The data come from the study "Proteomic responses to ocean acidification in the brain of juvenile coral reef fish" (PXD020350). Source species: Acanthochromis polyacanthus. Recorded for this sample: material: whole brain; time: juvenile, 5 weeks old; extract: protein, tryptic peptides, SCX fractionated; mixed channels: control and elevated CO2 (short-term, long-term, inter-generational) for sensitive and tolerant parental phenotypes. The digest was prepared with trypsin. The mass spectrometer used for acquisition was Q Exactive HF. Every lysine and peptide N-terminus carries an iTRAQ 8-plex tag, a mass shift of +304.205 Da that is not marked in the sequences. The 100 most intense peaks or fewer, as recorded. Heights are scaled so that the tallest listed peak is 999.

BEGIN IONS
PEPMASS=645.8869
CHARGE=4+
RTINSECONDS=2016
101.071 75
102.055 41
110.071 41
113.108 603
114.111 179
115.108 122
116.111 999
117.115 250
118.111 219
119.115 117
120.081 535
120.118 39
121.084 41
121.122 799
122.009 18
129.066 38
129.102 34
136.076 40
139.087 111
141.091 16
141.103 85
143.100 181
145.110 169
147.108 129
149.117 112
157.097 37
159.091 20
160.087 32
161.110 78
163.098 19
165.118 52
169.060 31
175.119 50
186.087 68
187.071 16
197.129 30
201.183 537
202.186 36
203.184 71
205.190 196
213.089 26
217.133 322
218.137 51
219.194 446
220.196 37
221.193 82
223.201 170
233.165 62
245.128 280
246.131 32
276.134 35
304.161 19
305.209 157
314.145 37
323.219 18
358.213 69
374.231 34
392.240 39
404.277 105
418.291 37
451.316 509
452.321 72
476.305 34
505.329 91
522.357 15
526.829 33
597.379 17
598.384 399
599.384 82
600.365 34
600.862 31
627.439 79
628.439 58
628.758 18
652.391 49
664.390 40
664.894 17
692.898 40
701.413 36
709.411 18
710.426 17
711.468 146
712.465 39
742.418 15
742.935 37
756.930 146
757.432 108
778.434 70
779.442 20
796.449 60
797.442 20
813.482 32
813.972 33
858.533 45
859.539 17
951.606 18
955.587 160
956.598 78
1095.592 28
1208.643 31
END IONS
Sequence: VKDTFQGQLPFLFK (confidence 99%)
Theoretical neutral mass: 2579.5244 Da
Mass error: -2.3 ppm
Bonds covered: 12 of 13
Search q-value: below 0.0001
Organism: Acanthochromis polyacanthus
Stretches of unproven order: K2-D3
Fragment matches:
101.07 → imm Q
113.11 → reporter
114.11 → reporter
115.11 → reporter
116.11 → reporter
117.12 → reporter
118.11 → reporter
119.12 → reporter
120.12 → reporter
121.12 → reporter
305.21 → whole tag
314.15 → internal-QGQ
358.21 → internal-LPF
404.28 → b1+
451.32 → y1+
452.32 → y1+ M+1
476.31 → b3++
526.83 → b4++
598.38 → y2+
599.38 → y2+ M+1
600.37 → b5++
600.86 → b5++ M+1
664.39 → b6++
664.89 → b6++ M+1
692.90 → b7++
711.47 → y3+
756.93 → b8++
757.43 → b8++ M+1
796.45 → internal-KDTF
813.48 → b9++
858.53 → y4+
859.54 → y4+ M+1
951.61 → b3+
955.59 → y5+
956.60 → y5+ M+1